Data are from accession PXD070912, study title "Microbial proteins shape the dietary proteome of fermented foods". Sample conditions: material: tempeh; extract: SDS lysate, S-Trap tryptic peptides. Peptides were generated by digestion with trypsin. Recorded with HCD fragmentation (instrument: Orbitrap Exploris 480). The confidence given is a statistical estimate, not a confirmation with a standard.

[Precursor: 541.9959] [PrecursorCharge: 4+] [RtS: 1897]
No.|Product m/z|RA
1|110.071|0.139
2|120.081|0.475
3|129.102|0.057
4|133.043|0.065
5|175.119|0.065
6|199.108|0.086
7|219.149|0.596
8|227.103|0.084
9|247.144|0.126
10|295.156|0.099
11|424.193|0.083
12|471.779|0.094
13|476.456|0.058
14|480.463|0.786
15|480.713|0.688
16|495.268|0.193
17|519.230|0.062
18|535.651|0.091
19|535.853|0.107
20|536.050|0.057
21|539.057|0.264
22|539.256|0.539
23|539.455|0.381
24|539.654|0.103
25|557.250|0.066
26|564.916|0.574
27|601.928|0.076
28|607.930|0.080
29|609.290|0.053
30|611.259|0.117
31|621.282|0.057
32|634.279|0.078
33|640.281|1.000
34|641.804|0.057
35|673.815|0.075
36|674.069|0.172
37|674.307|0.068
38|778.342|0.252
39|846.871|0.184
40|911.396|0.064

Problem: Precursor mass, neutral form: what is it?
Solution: It is 2163.954 Da, since (m/z − 1.00728) × 4 gives that value.

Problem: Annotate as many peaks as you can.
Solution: {"110.07": "imm(H)", "120.08": "imm(F)", "175.12": "y1", "199.11": "internal PE-CO", "219.15": "a2", "227.10": "internal PE", "247.14": "b2", "295.16": "y4++", "480.46": "y15++++", "480.71": "y15++++ iso1", "519.23": "y12+++", "557.25": "y8++", "564.92": "y13+++", "607.93": "y14+++", "621.28": "y9++", "640.28": "y15+++", "778.34": "y12++", "846.87": "y13++", "911.40": "y14++"}

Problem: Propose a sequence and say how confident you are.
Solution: FVPEHGEQQHEEEERER
Estimated confidence: 0.99